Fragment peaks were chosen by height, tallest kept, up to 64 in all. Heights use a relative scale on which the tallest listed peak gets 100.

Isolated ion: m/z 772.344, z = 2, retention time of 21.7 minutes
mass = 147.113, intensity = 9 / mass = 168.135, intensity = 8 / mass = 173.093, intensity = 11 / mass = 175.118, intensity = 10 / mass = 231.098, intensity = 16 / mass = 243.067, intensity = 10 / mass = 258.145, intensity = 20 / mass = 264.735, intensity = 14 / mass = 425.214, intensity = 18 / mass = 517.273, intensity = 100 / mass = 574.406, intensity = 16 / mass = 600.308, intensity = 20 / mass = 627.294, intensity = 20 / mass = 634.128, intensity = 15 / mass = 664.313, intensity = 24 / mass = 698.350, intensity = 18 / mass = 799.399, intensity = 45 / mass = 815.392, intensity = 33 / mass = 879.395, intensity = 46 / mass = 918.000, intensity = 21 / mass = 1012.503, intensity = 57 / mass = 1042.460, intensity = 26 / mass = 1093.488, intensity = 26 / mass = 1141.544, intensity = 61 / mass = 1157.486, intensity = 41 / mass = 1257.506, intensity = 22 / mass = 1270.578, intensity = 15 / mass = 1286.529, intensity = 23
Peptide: SGLEDYSQM[Oxidation]PGSTR [90%]
PTMs: oxidation on M9; Matched intensity: 45%; Cleavages seen: 7 of 13; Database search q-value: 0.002; Measured neutral mass: 1542.673 Da
Peak assignments:
mass = 147.113, intensity = 9, label = ? / mass = 168.135, intensity = 8, label = ? / mass = 173.093, intensity = 11, label = ? / mass = 175.118, intensity = 10, label = y1 / mass = 231.098, intensity = 16, label = ? / mass = 243.067, intensity = 10, label = ? / mass = 258.145, intensity = 20, label = b3 / mass = 264.735, intensity = 14, label = ? / mass = 425.214, intensity = 18, label = ? / mass = 517.273, intensity = 100, label = y5 / mass = 574.406, intensity = 16, label = ? / mass = 600.308, intensity = 20, label = y6-CH4SO / mass = 627.294, intensity = 20, label = ? / mass = 634.128, intensity = 15, label = ? / mass = 664.313, intensity = 24, label = y6 / mass = 698.350, intensity = 18, label = ? / mass = 799.399, intensity = 45, label = ? / mass = 815.392, intensity = 33, label = ? / mass = 879.395, intensity = 46, label = y8 / mass = 918.000, intensity = 21, label = ? / mass = 1012.503, intensity = 57, label = ? / mass = 1042.460, intensity = 26, label = y9 / mass = 1093.488, intensity = 26, label = y10-CH4SO / mass = 1141.544, intensity = 61, label = ? / mass = 1157.486, intensity = 41, label = y10 / mass = 1257.506, intensity = 22, label = ? / mass = 1270.578, intensity = 15, label = ? / mass = 1286.529, intensity = 23, label = y11

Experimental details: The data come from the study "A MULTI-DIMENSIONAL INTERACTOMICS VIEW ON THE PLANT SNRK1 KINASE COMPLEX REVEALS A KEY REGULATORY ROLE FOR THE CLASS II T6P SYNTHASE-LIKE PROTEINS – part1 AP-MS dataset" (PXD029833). The analysed material came from Arabidopsis thaliana. Protein digestion was performed with trypsin.